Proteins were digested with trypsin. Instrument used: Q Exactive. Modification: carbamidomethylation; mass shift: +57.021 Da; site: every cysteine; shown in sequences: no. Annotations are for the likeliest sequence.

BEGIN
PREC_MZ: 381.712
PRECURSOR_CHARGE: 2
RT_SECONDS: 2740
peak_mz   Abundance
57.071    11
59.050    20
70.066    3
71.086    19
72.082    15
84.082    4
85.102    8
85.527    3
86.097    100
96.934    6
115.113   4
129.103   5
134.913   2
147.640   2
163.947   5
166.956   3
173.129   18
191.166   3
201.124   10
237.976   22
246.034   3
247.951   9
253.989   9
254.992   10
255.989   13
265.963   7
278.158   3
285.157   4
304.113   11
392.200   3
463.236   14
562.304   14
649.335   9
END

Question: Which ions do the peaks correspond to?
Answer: {"y2": 278.158, "y3": 392.200, "y4": 463.236, "y5": 562.304, "y6": 649.335, "b2": 201.124, "y1-18": 129.103, "a2": 173.129, "internal-VAN": 285.157, "imm. V": 72.082, "imm. K-17": 84.082, "imm. L/I": 86.097}

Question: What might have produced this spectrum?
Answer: LSVANMK
Certainty: 0.99

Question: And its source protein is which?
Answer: Eukaryotic translation initiation factor 3 subunit J (AN1_LOCUS23888, A0A654G5P2), residues 158 to 164; number of other genes with the same peptide: 2.